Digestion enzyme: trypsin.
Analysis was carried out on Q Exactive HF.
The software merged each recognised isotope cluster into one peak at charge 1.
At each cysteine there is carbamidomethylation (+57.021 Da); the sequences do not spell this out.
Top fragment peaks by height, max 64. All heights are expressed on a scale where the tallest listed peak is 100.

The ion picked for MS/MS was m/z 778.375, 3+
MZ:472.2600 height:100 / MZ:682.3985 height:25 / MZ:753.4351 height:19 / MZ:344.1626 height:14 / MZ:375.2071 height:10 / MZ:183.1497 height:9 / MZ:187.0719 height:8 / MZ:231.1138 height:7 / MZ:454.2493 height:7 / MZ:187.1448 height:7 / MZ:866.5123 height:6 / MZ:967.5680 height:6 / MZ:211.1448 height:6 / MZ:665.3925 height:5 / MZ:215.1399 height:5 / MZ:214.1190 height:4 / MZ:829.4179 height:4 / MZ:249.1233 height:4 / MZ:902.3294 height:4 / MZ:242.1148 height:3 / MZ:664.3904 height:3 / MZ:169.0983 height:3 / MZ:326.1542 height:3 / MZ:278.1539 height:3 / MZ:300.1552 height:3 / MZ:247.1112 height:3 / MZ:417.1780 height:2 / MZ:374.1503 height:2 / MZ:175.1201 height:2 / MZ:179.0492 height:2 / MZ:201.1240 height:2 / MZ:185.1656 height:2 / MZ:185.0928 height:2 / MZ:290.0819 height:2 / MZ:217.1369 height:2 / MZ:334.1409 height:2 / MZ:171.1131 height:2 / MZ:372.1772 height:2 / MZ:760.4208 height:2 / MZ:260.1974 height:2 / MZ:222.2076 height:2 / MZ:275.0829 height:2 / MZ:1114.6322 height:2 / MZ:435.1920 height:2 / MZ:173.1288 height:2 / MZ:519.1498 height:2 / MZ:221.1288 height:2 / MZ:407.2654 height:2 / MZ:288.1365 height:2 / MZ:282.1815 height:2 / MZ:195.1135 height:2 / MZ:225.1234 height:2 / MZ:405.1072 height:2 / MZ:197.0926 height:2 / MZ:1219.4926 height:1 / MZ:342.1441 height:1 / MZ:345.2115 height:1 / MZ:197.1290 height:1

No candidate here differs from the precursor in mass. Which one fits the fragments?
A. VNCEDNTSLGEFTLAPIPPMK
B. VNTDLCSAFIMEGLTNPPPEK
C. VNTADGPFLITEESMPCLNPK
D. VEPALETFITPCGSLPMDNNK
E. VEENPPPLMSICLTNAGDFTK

Best fit: A

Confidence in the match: 99%
Fragment matches: 278.1539 y2, 375.2071 y3, 472.2600 y4, 682.3985 y6, 753.4351 y7, 866.5123 y8, 967.5680 y9, 1114.6322 y10, 214.1190 b2, 374.1503 b3, 1219.4926 b11, 454.2493 y4-H2O, 197.0926 b2-NH3, 902.3294 b8-H2O, 169.0983 internal AP, 171.1131 internal LG, 173.1288 internal SL-CO, 183.1497 internal PI-CO, 187.0719 internal GE, 187.1448 internal TL-CO, 195.1135 internal PP, 197.1290 internal TL-H2O, 201.1240 internal SL, 211.1448 internal PI, 215.1399 internal TL, 221.1288 internal FT-CO, 231.1138 internal FT-H2O, 249.1233 internal FT, 275.0829 internal NC, 282.1815 internal LAP, 290.0819 internal CE, 300.1552 internal LGE, 326.1542 internal PPM, 334.1409 internal GEF, 405.1072 internal CED, 435.1920 internal GEFT, 519.1498 internal NCED